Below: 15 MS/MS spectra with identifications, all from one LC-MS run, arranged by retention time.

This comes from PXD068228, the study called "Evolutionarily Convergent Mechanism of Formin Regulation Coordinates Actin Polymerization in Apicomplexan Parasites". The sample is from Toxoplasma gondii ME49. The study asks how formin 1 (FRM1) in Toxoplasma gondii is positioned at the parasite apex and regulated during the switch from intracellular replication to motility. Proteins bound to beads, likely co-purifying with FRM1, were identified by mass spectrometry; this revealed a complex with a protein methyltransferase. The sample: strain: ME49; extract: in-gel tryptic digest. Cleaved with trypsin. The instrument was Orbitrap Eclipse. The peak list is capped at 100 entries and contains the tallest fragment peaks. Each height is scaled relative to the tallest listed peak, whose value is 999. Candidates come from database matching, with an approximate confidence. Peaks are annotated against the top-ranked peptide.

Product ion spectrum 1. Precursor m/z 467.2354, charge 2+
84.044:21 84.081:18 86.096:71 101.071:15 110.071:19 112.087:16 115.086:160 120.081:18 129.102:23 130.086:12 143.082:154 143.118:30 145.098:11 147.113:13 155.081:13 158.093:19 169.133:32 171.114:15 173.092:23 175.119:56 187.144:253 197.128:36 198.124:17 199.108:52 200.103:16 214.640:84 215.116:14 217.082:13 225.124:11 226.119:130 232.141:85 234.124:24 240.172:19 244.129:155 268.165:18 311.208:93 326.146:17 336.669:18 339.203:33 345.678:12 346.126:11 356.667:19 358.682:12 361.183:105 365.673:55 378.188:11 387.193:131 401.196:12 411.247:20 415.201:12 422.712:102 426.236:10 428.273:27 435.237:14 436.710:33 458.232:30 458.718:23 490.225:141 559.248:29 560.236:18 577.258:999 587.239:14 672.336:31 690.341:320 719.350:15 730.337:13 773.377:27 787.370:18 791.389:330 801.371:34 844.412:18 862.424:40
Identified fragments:
- y1, 175.119
- y2, 232.141
- y3, 361.183
- y4, 490.225
- y5, 577.258
- y6, 690.341
- y6^2+, 345.678
- y7, 791.389
- y8, 862.424
- b2, 143.082
- b3, 244.129
- y1-NH3, 158.093
- y2-NH3, 215.116
- y5-H2O, 559.248
- y5-NH3, 560.236
- y6-H2O, 672.336
- y6-H2O^2+, 336.669
- y7-H2O, 773.377
- y7-H2O^2+, 387.193
- y8-H2O, 844.412
- y8-H2O^2+, 422.712
- b3-H2O, 226.119
- b4-H2O, 339.203
- b5-H2O, 426.236
- a2, 115.086
- precursor-H2O^2+, 458.232
- precursor-NH3^2+, 458.718
- int. AT-CO, 145.098
- int. AT-H2O, 155.081
- int. AT, 173.092
- int. SE, 217.082
- int. SEE, 346.126
- immonium E-H2O, 84.044
- immonium L/I, 86.096
- immonium R-NH3, 112.087
Peptide: AATLSEEGR
Confidence: high
Error: -0.1 ppm
Cleavages seen: 8 of 8
Order taken from the database: none

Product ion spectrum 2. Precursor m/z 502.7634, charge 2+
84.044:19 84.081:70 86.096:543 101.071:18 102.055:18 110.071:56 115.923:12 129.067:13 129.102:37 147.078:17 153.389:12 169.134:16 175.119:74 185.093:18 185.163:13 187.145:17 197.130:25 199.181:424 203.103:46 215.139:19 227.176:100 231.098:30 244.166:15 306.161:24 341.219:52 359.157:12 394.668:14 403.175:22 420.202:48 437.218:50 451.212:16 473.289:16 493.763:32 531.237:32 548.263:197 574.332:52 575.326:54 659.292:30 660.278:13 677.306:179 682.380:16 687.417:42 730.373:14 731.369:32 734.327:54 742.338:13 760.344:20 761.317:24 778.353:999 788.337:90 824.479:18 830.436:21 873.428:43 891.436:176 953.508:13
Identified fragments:
- y1, 175.119
- y2, 306.161
- y3, 420.202
- y4, 548.263
- y5, 677.306
- y6, 778.353
- y7, 891.436
- b2, 227.176
- y3-NH3, 403.175
- y4-NH3, 531.237
- y5-H2O, 659.292
- y5-NH3, 660.278
- y6-H2O, 760.344
- y7-H2O, 873.428
- y7-H2O^2+, 437.218
- a2, 199.181
- precursor-H2O^2+, 493.763
- int. LT-CO, 187.145
- int. LT-H2O, 197.130
- int. TE-CO, 203.103
- int. LT, 215.139
- int. TE, 231.098
- int. TEQ, 359.157
- immonium E-H2O, 84.044
- immonium L/I, 86.096
- immonium Q, 101.071
- immonium E, 102.055
Peptide: LLTEQNMR
Confidence: high
Error: +0.2 ppm
Cleavages seen: 7 of 7
Order taken from the database: none

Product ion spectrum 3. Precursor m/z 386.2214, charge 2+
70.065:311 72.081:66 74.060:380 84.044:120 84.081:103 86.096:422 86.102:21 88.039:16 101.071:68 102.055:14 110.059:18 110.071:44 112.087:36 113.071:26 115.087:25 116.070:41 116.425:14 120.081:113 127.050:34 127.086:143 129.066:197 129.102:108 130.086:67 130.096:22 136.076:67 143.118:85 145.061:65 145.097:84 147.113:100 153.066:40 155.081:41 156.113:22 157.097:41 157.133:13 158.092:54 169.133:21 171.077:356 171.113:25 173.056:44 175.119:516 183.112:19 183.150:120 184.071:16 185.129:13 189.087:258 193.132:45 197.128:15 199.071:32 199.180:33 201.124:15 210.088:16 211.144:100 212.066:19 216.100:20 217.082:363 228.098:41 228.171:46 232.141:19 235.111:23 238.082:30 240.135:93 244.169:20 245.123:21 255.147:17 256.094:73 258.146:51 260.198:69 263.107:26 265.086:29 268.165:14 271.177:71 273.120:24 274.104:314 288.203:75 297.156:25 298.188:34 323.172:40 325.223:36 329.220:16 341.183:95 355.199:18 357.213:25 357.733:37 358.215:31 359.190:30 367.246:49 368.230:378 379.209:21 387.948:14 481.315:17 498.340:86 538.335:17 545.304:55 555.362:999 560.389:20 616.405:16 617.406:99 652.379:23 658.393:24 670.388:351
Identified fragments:
- y1, 175.119
- y2, 288.203
- y4, 498.340
- y5, 555.362
- y6, 670.388
- b2, 217.082
- b3, 274.104
- y1-NH3, 158.092
- y2-NH3, 271.177
- y3-H2O, 367.246
- y3-NH3, 368.230
- y4-NH3, 481.315
- y5-NH3, 538.335
- y6-H2O, 652.379
- b2-H2O, 199.071
- b3-H2O, 256.094
- a1, 74.060
- a2, 189.087
- int. GL-CO, 143.118
- int. DG-CO, 145.061
- int. GL, 171.113
- int. DG, 173.056
- int. LP-CO, 183.150
- int. LP, 211.144
- int. GLP, 268.165
- immonium P, 70.065
- immonium L/I, 86.096
- immonium D, 88.039
- immonium R-NH3, 112.087
Peptide: TDGLPLR
Confidence: high
Error: -0.5 ppm
Cleavages seen: 5 of 6
Order taken from the database: L4-P5

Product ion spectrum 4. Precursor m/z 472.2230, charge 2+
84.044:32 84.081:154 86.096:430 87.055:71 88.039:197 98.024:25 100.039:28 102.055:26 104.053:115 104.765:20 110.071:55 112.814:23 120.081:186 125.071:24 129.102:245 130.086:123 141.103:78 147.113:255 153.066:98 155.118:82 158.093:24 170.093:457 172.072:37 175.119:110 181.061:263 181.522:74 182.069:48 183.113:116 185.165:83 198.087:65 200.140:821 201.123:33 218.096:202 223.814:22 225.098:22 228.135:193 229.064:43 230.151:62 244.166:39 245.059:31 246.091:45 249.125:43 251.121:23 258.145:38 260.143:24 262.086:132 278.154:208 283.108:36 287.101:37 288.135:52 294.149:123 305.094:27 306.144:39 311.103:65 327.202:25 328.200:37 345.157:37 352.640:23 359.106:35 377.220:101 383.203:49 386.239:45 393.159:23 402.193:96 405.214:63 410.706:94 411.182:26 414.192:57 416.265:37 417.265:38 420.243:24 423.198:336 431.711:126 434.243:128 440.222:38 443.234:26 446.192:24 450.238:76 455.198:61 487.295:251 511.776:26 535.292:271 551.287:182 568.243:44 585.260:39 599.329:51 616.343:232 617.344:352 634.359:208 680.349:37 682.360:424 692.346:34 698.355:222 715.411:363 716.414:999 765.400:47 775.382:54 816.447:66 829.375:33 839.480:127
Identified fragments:
- y1, 147.113
- y2, 278.154
- y3, 377.220
- y4, 434.243
- y5, 535.292
- y6, 682.360
- b2, 262.086
- y1-H2O, 129.102
- y1-NH3, 130.086
- y2-H2O, 260.143
- y7-CH4SO, 765.400
- b2-CH4SO, 198.087
- b2-NH3, 245.059
- b3-CH4SO, 345.157
- a1, 87.055
- precursor-CH4SO^2+, 440.222
- immonium K-NH3, 84.081
- immonium M, 104.053
- immonium F, 120.081
Peptide: NM(ox)FTGVMK
Confidence: fairly high
Lower-ranked matches: NMFTGVM(ox)K (very low)
Error: +1.2 ppm
Cleavages seen: 6 of 7
Order taken from the database: N1-M2

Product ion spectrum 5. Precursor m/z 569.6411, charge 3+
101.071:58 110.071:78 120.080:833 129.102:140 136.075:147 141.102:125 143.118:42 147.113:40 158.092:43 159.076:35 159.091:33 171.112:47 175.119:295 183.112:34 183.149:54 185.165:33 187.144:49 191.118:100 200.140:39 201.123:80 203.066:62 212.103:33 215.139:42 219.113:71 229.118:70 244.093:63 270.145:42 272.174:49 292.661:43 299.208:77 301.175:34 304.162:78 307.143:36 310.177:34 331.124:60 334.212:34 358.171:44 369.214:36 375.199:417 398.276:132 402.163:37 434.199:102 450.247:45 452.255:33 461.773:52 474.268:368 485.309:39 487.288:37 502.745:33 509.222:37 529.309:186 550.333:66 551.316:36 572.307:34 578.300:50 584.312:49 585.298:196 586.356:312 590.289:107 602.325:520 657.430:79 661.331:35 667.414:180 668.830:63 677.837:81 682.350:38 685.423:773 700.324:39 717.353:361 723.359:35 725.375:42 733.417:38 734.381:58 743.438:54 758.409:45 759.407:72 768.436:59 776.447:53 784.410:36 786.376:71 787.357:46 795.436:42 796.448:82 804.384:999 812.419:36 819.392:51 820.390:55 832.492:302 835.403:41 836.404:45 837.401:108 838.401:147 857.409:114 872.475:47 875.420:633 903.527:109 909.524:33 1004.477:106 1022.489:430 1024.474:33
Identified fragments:
- y1, 175.119
- y2, 304.162
- y3, 375.199
- y4, 474.268
- y5, 602.325
- y6, 717.353
- y7, 804.384
- y8, 875.420
- y9, 1022.489
- b2, 200.140
- b3, 299.208
- b4, 398.276
- b5, 485.309
- b6, 586.356
- b7, 685.423
- b8, 832.492
- b9, 903.527
- y1-NH3, 158.092
- y3-NH3, 358.171
- y5-H2O, 584.312
- y5-NH3, 585.298
- y5-H2O^2+, 292.661
- y6-NH3, 700.324
- y7-H2O, 786.376
- y7-NH3, 787.357
- y8-H2O, 857.409
- y9-H2O, 1004.477
- y9-H2O^2+, 502.745
- b2-NH3, 183.112
- b3-H2O^2+, 141.102
- b7-H2O, 667.414
- b7-H2O^2+, 334.212
- a7, 657.430
- int. AV-CO, 143.118
- int. AS, 159.076
- int. AV, 171.112
- int. FA-CO, 191.118
- int. TV, 201.123
- int. SD, 203.066
- int. FA, 219.113
- int. DQ, 244.093
- int. SDQ, 331.124
- int. ASDQ, 402.163
- immonium Q, 101.071
- immonium F, 120.080
Peptide: KAVVSTVFASDQVAER
Confidence: high
Error: +0.9 ppm
Cleavages seen: 14 of 15
Order taken from the database: K1-A2

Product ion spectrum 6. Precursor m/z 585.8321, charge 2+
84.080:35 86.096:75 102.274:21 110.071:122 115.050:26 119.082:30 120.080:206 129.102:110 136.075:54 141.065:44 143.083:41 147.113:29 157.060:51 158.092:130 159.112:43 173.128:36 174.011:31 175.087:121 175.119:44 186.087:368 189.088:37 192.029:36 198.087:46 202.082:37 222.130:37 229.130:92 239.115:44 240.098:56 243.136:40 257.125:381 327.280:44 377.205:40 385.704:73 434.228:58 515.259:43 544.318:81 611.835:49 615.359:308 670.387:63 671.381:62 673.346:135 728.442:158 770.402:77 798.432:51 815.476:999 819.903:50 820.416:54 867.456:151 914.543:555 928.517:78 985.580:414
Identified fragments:
- y1, 175.119
- y4, 544.318
- y5, 615.359
- y6, 728.442
- y7, 815.476
- y8, 914.543
- y9, 985.580
- b2, 186.087
- b3, 257.125
- b3-H2O, 239.115
- b3-NH3, 240.098
- a2, 158.092
- a3, 229.130
- int. AA, 143.083
- immonium L/I, 86.096
Peptide: NAAVSLAQQLR
Confidence: high
Error: -1.7 ppm
Cleavages seen: 7 of 10
Order taken from the database: N1-A2, Q8-L10

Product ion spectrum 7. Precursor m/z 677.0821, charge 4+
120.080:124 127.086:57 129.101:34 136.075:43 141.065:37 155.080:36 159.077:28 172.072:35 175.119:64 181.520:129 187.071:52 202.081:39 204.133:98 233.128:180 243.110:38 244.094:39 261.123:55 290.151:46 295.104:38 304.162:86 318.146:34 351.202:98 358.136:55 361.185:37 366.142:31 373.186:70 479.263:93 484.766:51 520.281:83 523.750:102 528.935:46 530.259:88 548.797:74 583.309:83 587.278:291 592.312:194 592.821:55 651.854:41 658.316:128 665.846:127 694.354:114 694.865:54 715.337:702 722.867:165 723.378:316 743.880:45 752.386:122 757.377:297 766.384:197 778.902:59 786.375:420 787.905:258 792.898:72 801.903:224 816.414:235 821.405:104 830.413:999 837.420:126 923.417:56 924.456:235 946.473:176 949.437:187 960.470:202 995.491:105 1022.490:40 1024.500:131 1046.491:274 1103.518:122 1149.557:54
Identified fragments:
- y1, 175.119
- y2, 304.162
- y4, 530.259
- y5, 587.278
- y6, 658.316
- y7, 715.337
- y8, 786.375
- y9, 949.437
- y10, 1046.491
- y10^2+, 523.750
- y11, 1103.518
- b9^2+, 484.766
- b10^2+, 520.281
- b11^2+, 548.797
- b12^2+, 592.312
- b13^2+, 665.846
- b14^2+, 694.354
- b15^2+, 722.867
- b16^2+, 766.384
- b17^2+, 801.903
- b18^2+, 830.413
- b20^2+, 960.470
- b22^2+, 1024.500
- b12-H2O^2+, 583.309
- b16-H2O^2+, 757.377
- b17-H2O^2+, 792.898
- b18-H2O^2+, 821.405
- int. GP-CO, 127.086
- int. SA-H2O, 141.065
- int. GP, 155.080
- int. SA, 159.077
- int. GGS, 202.081
- int. PY-CO, 233.128
- int. PY, 261.123
- int. GPY, 318.146
- immonium F, 120.080
- immonium Y, 136.075
Peptide: RRGEEGAVLAGSFGGSAGPYAGAGPEER
Confidence: high
Error: +1.5 ppm
Cleavages seen: 18 of 27
Order taken from the database: R1-L9, P25-E26
Likely co-fragmented peptide: ADGNASNPFQFGK, 2+, precursor 676.82. Ions: b2 187.071, y2 204.133, b3 244.094, y3 351.202, b4 358.136, y4 479.263, y6 723.378, y7 837.420, y8 924.456, y9 995.491

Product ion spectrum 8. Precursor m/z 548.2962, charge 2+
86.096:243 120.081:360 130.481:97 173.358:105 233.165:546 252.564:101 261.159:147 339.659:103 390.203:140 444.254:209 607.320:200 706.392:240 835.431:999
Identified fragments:
- y4, 444.254
- y5, 607.320
- y6, 706.392
- y7, 835.431
- b2, 261.159
- b3, 390.203
- a2, 233.165
- immonium L/I, 86.096
- immonium F, 120.081
Peptide: FIEVYPATR
Confidence: high
Error: +1.6 ppm
Cleavages seen: 4 of 8
Order taken from the database: F1-I2, P6-R9

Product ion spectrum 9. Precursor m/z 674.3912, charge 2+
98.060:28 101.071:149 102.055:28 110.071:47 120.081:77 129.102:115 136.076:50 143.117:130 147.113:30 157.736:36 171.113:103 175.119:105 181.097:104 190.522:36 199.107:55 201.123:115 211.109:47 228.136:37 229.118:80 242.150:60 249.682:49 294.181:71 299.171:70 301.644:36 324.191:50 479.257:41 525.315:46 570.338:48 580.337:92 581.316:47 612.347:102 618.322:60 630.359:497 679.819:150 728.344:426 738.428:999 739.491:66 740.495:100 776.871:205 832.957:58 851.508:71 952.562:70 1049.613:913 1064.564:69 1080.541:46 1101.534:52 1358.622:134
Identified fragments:
- y1, 175.119
- y5, 570.338
- y7, 738.428
- y8, 851.508
- y9, 952.562
- y10, 1049.613
- y10^2+, 525.315
- b2, 171.113
- b3, 299.171
- y11-H2O^2+, 580.337
- b5-H2O, 479.257
- a2, 143.117
- int. PT-H2O, 181.097
- int. PT, 199.107
- int. LQ, 242.150
- immonium Q, 101.071
Peptide: GLQPTIPAGPQIR
Confidence: high
Error: +0.6 ppm
Cleavages seen: 7 of 12
Order taken from the database: G1-L2, P7-A8, G9-I12

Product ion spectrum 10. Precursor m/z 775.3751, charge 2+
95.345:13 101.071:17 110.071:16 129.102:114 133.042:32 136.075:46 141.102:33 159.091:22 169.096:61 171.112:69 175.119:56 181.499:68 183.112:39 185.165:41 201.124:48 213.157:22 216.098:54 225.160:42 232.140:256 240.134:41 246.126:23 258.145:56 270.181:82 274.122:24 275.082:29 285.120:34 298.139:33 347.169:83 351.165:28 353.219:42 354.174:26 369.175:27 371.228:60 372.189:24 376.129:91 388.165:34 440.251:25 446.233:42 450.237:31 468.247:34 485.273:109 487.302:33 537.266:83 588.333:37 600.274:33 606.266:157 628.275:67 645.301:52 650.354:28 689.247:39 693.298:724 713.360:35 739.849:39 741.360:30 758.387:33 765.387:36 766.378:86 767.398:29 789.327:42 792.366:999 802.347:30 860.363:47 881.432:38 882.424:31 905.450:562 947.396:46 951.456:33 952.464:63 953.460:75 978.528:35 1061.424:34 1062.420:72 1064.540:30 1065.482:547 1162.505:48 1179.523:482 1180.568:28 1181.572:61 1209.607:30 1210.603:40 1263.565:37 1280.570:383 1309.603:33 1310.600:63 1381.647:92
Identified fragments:
- y1, 175.119
- y2, 232.140
- y3, 347.169
- y4, 446.233
- y5, 606.266
- y6, 693.298
- y7, 792.366
- y8, 905.450
- y9, 1065.482
- y10, 1179.523
- y11, 1280.570
- b2, 171.112
- b3, 270.181
- b4, 371.228
- b5, 485.273
- b6, 645.301
- b7, 758.387
- y10-NH3, 1162.505
- b4-H2O, 353.219
- b5-NH3, 468.247
- b6-NH3, 628.275
- b7-NH3, 741.360
- precursor-H2O^2+, 766.378
- int. VT-H2O, 183.112
- int. VT, 201.124
- int. TN, 216.098
- int. GVT-H2O, 240.134
- int. C(cam)I-CO, 246.126
- int. GVT, 258.145
- int. C(cam)I, 274.122
- int. NC(cam), 275.082
- int. GVTN, 372.189
- int. TNC(cam), 376.129
- int. NC(cam)I, 388.165
- immonium C(cam), 133.042
Peptide: LGVTNC(cam)IVSC(cam)VDGR
Confidence: high
Error: -2.1 ppm
Cleavages seen: 12 of 13
Order taken from the database: L1-G2

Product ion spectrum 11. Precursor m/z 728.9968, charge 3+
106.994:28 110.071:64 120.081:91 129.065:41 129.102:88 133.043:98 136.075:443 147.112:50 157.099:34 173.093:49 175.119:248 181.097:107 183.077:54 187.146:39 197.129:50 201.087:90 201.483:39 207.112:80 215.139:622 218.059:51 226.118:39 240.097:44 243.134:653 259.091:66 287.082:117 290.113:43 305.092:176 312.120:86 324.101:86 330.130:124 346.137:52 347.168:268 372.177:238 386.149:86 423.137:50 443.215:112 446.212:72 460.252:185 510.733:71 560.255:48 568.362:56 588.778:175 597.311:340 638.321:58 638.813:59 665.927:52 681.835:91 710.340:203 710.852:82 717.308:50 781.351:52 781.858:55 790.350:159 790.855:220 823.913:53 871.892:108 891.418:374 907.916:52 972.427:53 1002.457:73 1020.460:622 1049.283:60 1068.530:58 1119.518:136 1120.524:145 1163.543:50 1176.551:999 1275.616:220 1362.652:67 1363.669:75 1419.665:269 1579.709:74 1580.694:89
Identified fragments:
- y1, 175.119
- y3, 347.168
- y4, 460.252
- y5, 597.311
- y7, 891.418
- y7^2+, 446.212
- y8, 1020.460
- y8^2+, 510.733
- y9, 1119.518
- y10, 1176.551
- y10^2+, 588.778
- y11, 1275.616
- y12, 1362.652
- y12^2+, 681.835
- y13, 1419.665
- y13^2+, 710.340
- y14, 1579.709
- y14^2+, 790.350
- y15^2+, 871.892
- b2, 243.134
- b3, 372.177
- b4, 443.215
- y8-H2O, 1002.457
- y14-H2O^2+, 781.351
- a2, 215.139
- int. VG-CO, 129.102
- int. VG, 157.099
- int. EA-CO, 173.093
- int. EA-H2O, 183.077
- int. EA, 201.087
- int. C(cam)G, 218.059
- int. EE, 259.091
- int. C(cam)GS-H2O, 287.082
- int. C(cam)GS, 305.092
- int. EEA-H2O, 312.120
- int. YC(cam), 324.101
- int. EEA, 330.130
- immonium H, 110.071
- immonium C(cam), 133.043
- immonium Y, 136.075
- y14-H2O^2+ M+1, 781.858
- y14^2+ M+1, 790.855
- y9 M+1, 1120.524
Peptide: LEEAYC(cam)GSVGVEYMHIGDR
Confidence: high
Error: +3.2 ppm
Cleavages seen: 15 of 18
Order taken from the database: L1-E2, Y13-M14, G17-D18

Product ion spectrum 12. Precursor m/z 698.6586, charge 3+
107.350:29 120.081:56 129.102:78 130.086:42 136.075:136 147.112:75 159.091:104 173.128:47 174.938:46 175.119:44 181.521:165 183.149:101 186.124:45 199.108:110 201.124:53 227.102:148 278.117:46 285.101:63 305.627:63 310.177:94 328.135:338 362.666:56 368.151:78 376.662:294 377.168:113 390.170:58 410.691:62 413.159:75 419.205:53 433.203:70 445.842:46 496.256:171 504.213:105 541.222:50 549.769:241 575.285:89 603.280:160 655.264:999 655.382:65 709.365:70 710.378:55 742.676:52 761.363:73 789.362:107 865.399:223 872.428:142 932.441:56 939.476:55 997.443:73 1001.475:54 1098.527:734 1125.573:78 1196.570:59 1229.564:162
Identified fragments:
- y1, 147.112
- y2, 310.177
- y3, 496.256
- y5, 709.365
- y6, 872.428
- y7, 1001.475
- y8, 1098.527
- y8^2+, 549.769
- y9, 1229.564
- b2, 285.101
- b3, 413.159
- b4, 541.222
- b5, 655.264
- b5^2+, 328.135
- b6^2+, 376.662
- b7, 865.399
- b7^2+, 433.203
- y1-H2O, 129.102
- y1-NH3, 130.086
- b6-NH3^2+, 368.151
- b8-CH4SO, 932.441
- int. PE-CO, 199.108
- int. PE, 227.102
- int. PEY, 390.170
- int. PEYN, 504.213
- int. PEYNV, 603.280
- int. PEYNVW, 789.362
- immonium Y, 136.075
- immonium W, 159.091
Peptide: M(ox)HQQNPLMPEYNVWYK
Confidence: high
Error: +1.9 ppm
Cleavages seen: 13 of 15
Order taken from the database: M1-H2, N12-V13

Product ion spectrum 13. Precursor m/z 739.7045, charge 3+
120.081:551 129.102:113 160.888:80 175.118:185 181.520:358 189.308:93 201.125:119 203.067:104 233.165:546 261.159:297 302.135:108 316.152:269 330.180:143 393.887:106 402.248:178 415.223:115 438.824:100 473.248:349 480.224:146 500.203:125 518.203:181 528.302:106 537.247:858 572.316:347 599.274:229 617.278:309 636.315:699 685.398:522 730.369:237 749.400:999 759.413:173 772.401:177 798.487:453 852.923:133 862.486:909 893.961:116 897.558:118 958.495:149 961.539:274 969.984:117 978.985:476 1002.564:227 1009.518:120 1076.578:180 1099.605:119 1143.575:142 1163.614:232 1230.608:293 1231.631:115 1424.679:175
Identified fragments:
- y1, 175.118
- y3, 402.248
- y6, 759.413
- y8, 958.495
- y10, 1143.575
- y11, 1230.608
- y13, 1424.679
- y18^2+, 978.985
- b2, 261.159
- y16-H2O^2+, 852.923
- y18-H2O^2+, 969.984
- b3-H2O, 330.180
- a2, 233.165
- immonium F, 120.081
Peptide: FLSFQGLGHSANAQELDQVR
Confidence: fairly high
Error: -2.6 ppm
Cleavages seen: 8 of 19
Order taken from the database: F1-L2, S3-L7, G8-H9, A11-N12, A13-Q14, E15-D17, Q18-V19
Likely co-fragmented peptide: SDLSDVILVGGM(ox)TR, 2+, precursor 739.88. Ions: b2 203.067, b3 316.152, y4 480.224, y5 537.247, b6 617.278, y6 636.315, y7 749.400, y8 862.486, y10 1076.578, y11 1163.614

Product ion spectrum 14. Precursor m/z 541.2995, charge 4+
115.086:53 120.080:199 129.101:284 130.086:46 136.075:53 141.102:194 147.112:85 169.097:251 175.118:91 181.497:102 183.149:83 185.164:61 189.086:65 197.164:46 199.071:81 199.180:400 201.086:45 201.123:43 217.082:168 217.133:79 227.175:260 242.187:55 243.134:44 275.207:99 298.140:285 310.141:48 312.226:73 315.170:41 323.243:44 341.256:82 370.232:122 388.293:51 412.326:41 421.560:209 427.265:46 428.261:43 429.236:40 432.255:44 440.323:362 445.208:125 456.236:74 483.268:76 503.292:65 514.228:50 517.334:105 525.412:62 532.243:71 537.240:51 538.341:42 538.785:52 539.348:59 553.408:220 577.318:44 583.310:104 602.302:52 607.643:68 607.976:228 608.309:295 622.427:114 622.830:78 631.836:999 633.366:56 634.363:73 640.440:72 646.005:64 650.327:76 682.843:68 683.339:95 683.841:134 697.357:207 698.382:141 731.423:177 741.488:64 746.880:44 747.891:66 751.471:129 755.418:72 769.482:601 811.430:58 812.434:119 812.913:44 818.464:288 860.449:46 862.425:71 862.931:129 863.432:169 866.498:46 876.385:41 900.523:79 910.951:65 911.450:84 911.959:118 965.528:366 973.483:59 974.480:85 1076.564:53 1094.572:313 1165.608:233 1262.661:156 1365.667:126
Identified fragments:
- y1, 147.112
- y2, 275.207
- y3, 388.293
- y4, 517.334
- y6, 731.423
- y7, 818.464
- y8, 965.528
- y8^2+, 483.268
- y9, 1094.572
- y10, 1165.608
- y10^2+, 583.310
- y11, 1262.661
- y11^2+, 631.836
- y11^3+, 421.560
- y12^2+, 697.357
- y16^3+, 607.976
- y16^4+, 456.236
- b2, 242.187
- b3, 341.256
- b4, 440.323
- b5, 553.408
- b6, 640.440
- b7, 769.482
- b8, 900.523
- y1-H2O, 129.101
- y1-NH3, 130.086
- y9-H2O, 1076.564
- y9-H2O^2+, 538.785
- y11-H2O^2+, 622.830
- b3-H2O, 323.243
- b6-H2O, 622.427
- b7-H2O, 751.471
- a4, 412.326
- a5, 525.412
- a7, 741.488
- int. PA-CO, 141.102
- int. PA, 169.097
- int. SE-CO, 189.086
- int. SE-H2O, 199.071
- int. AE, 201.086
- int. LS, 201.123
- int. SE, 217.082
- int. EL, 243.134
- int. PAE, 298.140
- int. LVV, 312.226
- int. VLSE, 429.236
- int. PAEF, 445.208
- int. PAEFS, 532.243
- immonium F, 120.080
- y16^3+ M+1, 608.309
Peptide: KLVVLSEMPAEFSVDELKK
Confidence: high
Error: -0.7 ppm
Cleavages seen: 16 of 18
Order taken from the database: K1-L2, V14-D15

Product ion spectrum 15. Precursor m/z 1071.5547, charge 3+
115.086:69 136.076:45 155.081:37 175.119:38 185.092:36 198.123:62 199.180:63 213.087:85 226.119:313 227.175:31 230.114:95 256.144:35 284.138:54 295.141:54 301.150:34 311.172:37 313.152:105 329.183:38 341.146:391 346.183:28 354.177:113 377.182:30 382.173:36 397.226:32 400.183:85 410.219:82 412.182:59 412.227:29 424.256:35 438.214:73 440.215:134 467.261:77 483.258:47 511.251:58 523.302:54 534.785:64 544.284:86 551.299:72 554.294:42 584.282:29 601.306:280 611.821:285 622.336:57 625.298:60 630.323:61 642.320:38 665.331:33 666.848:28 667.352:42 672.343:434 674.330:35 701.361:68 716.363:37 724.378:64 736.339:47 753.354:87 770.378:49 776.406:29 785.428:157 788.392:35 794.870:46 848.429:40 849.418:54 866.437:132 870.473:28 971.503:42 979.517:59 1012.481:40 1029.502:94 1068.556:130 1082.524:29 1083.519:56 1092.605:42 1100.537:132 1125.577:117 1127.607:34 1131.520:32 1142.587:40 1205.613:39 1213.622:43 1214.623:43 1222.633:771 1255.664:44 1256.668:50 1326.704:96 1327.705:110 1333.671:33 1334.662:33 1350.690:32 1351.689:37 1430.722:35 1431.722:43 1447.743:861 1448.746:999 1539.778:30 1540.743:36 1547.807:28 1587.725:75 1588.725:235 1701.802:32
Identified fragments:
- y1, 175.119
- y4, 346.183
- y6, 544.284
- y7, 601.306
- y8, 672.343
- y9, 785.428
- y10, 971.503
- y11, 1068.556
- y11^2+, 534.785
- y12, 1125.577
- y13, 1222.633
- y13^2+, 611.821
- y14, 1350.690
- y15, 1447.743
- y15^2+, 724.378
- b2, 227.175
- b9, 979.517
- b10, 1092.605
- b11, 1255.664
- b12, 1326.704
- y7-NH3, 584.282
- y12-H2O^2+, 554.294
- y13-NH3, 1205.613
- y14-NH3, 1333.671
- y14-H2O^2+, 666.848
- y15-NH3, 1430.722
- a2, 199.180
- int. PG, 155.081
- int. PS, 185.092
- int. PQ-CO, 198.123
- int. PD, 213.087
- int. PQ, 226.119
- int. PW-CO, 256.144
- int. PW, 284.138
- int. PSQ-H2O, 295.141
- int. PSQ, 313.152
- int. PDQ, 341.146
- int. PQQ, 354.177
- int. PWI, 397.226
- int. PSQS, 400.183
- int. APDQ, 412.182
- int. PGPW, 438.214
- int. PDQV, 440.215
- int. PQQL, 467.261
- int. PGPWI, 551.299
- int. PGPWIA, 622.336
- int. PSQSPQ, 625.298
- int. PQQLY, 630.323
- int. PQQLYA, 701.361
- immonium Y, 136.076
- y14-H2O^2+ M+1, 667.352
- b11 M+1, 1256.668
- b12 M+1, 1327.705
- y14 M+1, 1351.689
- y15-NH3 M+1, 1431.722
- y15 M+1, 1448.746
Peptide: LIPSQSPQQLYAPDQVPQPGPWIAGPTGGGR
Confidence: high
Error: +0.3 ppm
Cleavages seen: 17 of 30
Order taken from the database: P3-Q9, P13-V16, P26-T27